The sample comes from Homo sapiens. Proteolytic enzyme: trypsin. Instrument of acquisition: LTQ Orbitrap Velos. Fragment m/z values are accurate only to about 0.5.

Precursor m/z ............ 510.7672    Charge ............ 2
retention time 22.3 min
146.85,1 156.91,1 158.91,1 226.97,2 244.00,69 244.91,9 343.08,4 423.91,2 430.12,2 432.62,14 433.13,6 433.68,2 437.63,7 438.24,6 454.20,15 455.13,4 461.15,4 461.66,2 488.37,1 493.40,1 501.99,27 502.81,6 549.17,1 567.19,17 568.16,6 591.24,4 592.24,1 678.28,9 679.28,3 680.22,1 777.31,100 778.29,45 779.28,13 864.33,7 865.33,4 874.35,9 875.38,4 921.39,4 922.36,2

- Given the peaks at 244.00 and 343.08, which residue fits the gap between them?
  The residue mass of valine (V) is 99.07, which matches the gap of 99.08.

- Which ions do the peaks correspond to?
  y2 +PK (244.00); y3 +V (343.08); y8 (864.33); y8^2+ (432.62); b6 (678.28); b7 +V (777.31); b8 +P (874.35); b8^2+ (437.63); y2-NH3 (226.97); prec-H2O^2+ (501.99); b6 13C (679.28); b7 13C (778.29); y8 13C (865.33); b8 13C (875.38)

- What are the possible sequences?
  RPCTYGVPK
Chance of being right: 85%